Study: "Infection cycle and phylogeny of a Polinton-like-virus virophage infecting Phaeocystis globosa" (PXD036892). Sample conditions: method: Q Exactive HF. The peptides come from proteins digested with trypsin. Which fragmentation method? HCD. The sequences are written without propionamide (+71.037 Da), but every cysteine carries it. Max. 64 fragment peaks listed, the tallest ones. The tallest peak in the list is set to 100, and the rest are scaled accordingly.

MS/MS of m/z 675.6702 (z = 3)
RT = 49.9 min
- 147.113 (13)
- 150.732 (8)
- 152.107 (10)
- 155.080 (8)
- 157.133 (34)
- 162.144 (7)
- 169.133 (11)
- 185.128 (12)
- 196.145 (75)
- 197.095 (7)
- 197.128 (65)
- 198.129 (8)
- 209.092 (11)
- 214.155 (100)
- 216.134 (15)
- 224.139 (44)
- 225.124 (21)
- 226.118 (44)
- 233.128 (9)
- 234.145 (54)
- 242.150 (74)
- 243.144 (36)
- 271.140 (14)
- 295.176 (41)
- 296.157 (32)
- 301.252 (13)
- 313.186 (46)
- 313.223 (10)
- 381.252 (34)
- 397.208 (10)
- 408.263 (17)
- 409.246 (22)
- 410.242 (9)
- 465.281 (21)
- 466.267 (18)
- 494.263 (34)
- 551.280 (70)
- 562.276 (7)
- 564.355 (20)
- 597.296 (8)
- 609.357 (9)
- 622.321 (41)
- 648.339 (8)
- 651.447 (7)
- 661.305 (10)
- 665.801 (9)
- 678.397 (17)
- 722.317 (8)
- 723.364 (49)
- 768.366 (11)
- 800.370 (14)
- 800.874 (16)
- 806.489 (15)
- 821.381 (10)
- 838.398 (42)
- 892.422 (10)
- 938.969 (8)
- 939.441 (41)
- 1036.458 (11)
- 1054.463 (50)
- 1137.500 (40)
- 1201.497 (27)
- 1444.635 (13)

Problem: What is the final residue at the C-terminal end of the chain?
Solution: Residue: lysine (K).

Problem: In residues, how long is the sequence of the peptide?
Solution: Peptide length = 19 residues.

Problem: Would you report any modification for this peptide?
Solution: None to report.

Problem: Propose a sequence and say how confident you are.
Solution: QLSIGVNKMDTDTAGPYSK [very strong, 99%]

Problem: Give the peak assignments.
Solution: 147.113 y1 | 155.080 internal-GP | 214.155 a2 | 216.134 y2-H2O | 224.139 b2-H2O | 225.124 b2-NH3 | 226.118 internal-AGP | 234.145 y2 | 242.150 b2 | 243.144 internal-NK | 271.140 internal-GVN | 397.208 y3 | 494.263 y4 | 551.280 y5 | 622.321 y6 | 723.364 y7 | 821.381 y8-NH3 | 838.398 y8 | 892.422 y17^2 | 939.441 y9 | 1036.458 y10-H2O | 1054.463 y10

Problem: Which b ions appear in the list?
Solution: b2.

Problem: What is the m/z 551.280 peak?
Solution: m/z 551.280 is labelled y5, which refers to the last 5 residues (GPYSK), charge 1+.

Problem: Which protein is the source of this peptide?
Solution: Tr-type G domain-containing protein (PANT1444_LOCUS10410, A0A7S0ELL7, Phaeocystis antarctica), residues 155 to 173.